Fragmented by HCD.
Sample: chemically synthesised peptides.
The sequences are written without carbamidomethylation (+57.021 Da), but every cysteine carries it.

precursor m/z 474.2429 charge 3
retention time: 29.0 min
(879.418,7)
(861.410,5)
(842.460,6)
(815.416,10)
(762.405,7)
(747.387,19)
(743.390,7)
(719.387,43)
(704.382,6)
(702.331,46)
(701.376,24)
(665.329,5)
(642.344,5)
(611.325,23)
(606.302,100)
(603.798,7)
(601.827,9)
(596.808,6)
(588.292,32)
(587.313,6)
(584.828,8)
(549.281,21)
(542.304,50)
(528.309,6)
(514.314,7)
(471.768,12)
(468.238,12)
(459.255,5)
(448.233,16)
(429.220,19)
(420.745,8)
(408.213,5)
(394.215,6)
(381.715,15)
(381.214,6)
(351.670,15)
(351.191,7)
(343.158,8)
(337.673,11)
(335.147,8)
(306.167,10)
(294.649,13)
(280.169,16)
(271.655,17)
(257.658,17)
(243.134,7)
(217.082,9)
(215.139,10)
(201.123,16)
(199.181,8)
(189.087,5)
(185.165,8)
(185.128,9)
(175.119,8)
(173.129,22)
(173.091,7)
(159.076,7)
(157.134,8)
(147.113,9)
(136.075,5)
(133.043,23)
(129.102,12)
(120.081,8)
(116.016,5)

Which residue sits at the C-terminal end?
Arginine (R).

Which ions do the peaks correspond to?
606.302 -> y5 | 542.304 -> b5 | 702.331 -> b6 | 719.387 -> y6 | 588.292 -> y5-H2O | 701.376 -> y6-H2O | 133.043 -> C(cam) immonium | 549.281 -> y4 | 429.220 -> b4 | 271.655 -> b5^2+ | 448.233 -> y3 | 351.670 -> b6^2+ | 294.649 -> y5-H2O^2+ | 468.238 -> prec-H2O^3+ | 815.416 -> b7 | 215.139 -> TL internal | 335.147 -> y2 | 343.158 -> b6-NH3^2+ | 175.119 -> y1 | 351.191 -> y6-H2O^2+ | 159.076 -> GT internal | 879.418 -> y7 | 408.213 -> b7^2+ | 861.410 -> y7-H2O

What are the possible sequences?
ARSNLCLGTLCR (confidence 99%)

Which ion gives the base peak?
At m/z 606.302 the ion is y5, which denotes the last 5 residues (GTLCR), charge 1+.

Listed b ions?
b4, b5, b6 and b7.

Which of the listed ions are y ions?
y1, y2, y3, y4, y5, y6 and y7.